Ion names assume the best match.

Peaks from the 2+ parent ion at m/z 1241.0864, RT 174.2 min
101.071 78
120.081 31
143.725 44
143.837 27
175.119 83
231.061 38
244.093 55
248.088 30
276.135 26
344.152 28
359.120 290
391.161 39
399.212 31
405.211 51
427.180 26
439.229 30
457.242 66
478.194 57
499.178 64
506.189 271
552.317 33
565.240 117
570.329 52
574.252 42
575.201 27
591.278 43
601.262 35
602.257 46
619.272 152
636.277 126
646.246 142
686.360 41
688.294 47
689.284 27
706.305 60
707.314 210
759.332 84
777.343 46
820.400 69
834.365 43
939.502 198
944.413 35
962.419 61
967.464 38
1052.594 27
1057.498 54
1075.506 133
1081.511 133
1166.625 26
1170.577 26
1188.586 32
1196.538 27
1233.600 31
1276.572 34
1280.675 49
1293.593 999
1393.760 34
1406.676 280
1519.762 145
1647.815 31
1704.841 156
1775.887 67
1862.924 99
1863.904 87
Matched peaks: y1 at 175.12 | y3 at 405.21 | y4 at 565.24 | y5 at 636.28 | y6 at 707.31 | y7 at 820.40 | y8 at 967.46 | y9 at 1081.51 | y10 at 1196.54 | y11 at 1293.59 | y12 at 1406.68 | y13 at 1519.76 | y14 at 1647.82 | y15 at 1704.84 | y16 at 1775.89 | y17 at 1862.92 | b2 at 231.06 | b3 at 359.12 | b4 at 506.19 | b5 at 619.27 | b6 at 706.31 | b7 at 777.34 | b8 at 834.37 | b9 at 962.42 | b10 at 1075.51 | b11 at 1188.59 | y11-NH3 at 1276.57 | b5-H2O at 601.26 | b6-H2O at 688.29 | b6-NH3 at 689.28 | b7-H2O at 759.33 | b9-H2O at 944.41 | b10-H2O at 1057.50 | b11-H2O at 1170.58 | a4 at 478.19 | a5 at 591.28 | internal-DQ at 244.09 | internal-QF at 276.14 | internal-DQF at 391.16 | imm Q at 101.07 | imm F at 120.08
Interpretation: DDQFLSAGQLLPDNFIAAC(+57.02)TER [99%]
Elemental formula: C107H165N29O37S | Monoisotopic mass: 2480.1642 Da | Mass error: -2.4 ppm | Bonds covered: 19 of 21 | Protein match: S-formylglutathione hydrolase (ESD, A0A8V0XAV4) | Location: 212-233 | Species: Gallus gallus | Residues whose order the peaks leave open: T20-E21

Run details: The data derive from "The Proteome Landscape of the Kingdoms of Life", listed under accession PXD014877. Experimental condition: organism: Gallus gallus; fraction: high-pH fraction 7. Proteins were cut into peptides with trypsin. Which instrument and fragmentation? Q Exactive and HCD.